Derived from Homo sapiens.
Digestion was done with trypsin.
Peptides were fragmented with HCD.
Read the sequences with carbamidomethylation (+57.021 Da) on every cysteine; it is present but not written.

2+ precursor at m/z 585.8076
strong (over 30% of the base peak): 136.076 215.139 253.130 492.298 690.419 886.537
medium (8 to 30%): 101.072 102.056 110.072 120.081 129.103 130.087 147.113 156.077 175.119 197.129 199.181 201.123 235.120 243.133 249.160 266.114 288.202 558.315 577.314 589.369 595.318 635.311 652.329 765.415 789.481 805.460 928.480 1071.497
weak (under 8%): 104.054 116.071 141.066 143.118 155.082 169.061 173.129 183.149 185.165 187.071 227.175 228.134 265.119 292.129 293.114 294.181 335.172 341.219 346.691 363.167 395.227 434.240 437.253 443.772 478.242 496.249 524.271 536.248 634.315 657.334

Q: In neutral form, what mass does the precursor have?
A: Evaluating 2 × (m/z − 1.00728) gives 1169.601 Da.

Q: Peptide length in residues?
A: The peptide is 9 residues long.

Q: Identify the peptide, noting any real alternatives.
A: ELYLQETFK
Estimated probability: 99%
Other contenders: none found

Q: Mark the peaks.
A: 101.072 is imm Q; 102.056 is a1; 120.081 is imm F; 129.103 is y1-H2O; 130.087 is y1-NH3; 136.076 is imm Y; 147.113 is y1; 215.139 is a2; 243.133 is b2; 294.181 is y2; 395.227 is y3; 524.271 is y4; 634.315 is y5-H2O; 635.311 is y5-NH3; 652.329 is y5; 765.415 is y6; 928.480 is y7